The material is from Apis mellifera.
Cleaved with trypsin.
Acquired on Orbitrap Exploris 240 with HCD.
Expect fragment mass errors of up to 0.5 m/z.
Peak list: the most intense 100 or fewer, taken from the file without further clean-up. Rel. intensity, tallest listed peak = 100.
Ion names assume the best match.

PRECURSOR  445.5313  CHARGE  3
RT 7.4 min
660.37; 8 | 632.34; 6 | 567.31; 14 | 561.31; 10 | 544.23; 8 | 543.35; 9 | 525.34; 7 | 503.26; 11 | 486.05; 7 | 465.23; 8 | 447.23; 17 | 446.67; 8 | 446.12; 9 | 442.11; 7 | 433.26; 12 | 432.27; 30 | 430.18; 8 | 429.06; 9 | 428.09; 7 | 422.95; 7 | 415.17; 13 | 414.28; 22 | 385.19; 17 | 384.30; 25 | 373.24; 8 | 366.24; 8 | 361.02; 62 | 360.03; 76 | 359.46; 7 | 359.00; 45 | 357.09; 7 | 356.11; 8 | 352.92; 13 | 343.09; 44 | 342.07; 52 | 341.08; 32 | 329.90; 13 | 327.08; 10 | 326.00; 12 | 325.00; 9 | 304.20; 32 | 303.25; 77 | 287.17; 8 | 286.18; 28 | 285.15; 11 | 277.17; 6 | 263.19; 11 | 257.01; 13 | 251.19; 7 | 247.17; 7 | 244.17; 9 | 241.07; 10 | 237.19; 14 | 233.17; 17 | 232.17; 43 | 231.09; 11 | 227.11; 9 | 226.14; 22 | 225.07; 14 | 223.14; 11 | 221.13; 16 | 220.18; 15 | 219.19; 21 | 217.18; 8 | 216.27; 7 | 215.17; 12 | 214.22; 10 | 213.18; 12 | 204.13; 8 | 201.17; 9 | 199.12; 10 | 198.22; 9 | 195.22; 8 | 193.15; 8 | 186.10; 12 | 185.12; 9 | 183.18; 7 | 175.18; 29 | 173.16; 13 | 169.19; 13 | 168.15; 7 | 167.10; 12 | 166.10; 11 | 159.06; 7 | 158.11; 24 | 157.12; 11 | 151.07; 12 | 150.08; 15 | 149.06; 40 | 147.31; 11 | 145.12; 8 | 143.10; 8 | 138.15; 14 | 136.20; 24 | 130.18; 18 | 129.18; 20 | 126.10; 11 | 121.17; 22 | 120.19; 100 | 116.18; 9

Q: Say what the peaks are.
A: y(1) = 175.18, y(2) = 232.17, y(3) = 303.25, y(4) = 432.27, y(5) = 561.31, b(2) = 247.17, b(3) = 384.30, b(5) = 660.37, y(1)-H2O = 157.12, y(1)-NH3 = 158.11, y(2)-NH3 = 215.17, y(3)-NH3 = 286.18, y(4)-H2O = 414.28, b(3)-H2O = 366.24, a(2) = 219.19, imm(F) = 120.19

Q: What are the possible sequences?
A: FVHM[Oxidation]ENEEAGR (very strong, 99%)

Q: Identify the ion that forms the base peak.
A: Ion imm(F) is the peak at m/z 120.19: the immonium ion of phenylalanine.

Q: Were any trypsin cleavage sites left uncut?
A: Count: 0.

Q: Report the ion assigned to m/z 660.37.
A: It is b(5) at m/z 660.37: the first 5 residues (FVHME), charge 1+.

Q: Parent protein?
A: RNA-binding protein lark isoform X1 (LOC551446, A0A7M7SRP1), residues 47 to 57.